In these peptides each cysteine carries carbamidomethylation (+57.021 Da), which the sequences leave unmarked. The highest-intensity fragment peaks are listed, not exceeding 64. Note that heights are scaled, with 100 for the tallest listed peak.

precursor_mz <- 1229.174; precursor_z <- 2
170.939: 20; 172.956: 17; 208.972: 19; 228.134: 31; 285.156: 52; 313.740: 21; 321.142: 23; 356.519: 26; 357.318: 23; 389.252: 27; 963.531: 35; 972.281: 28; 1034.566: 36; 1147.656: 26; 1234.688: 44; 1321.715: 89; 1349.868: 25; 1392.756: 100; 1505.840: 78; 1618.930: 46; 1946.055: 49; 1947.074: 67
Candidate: NLGLNPTELLASSLASCTLITLR
How sure: confident
Also possible: none
Calculated monoisotopic mass: 2456.3309 Da | Matched intensity: 77% | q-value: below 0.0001 | Species: Flavobacterium johnsoniae | Measured neutral mass: 2456.333 Da | Stretches of unproven order: N1-L2, L4-N5, P6-E8, S16-I20, T21-R23
Ion assignments: y13 1392.756 | y12 1321.715 | y14 1505.840 | y18+i 1947.074 | b3 285.156 | y18 1946.055 | y15 1618.930 | y11 1234.688 | y9 1034.566 | y8 963.531 | b2 228.134 | y3 389.252 | y10 1147.656

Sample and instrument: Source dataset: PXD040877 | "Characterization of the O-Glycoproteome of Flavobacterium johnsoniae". The analysed material came from Flavobacterium johnsoniae UW101. Sample details: strain: UW101; extract: SDS-PAGE gel bands, trypsin digest. Digestion of the proteins employed trypsin. Acquired on Orbitrap Fusion Lumos.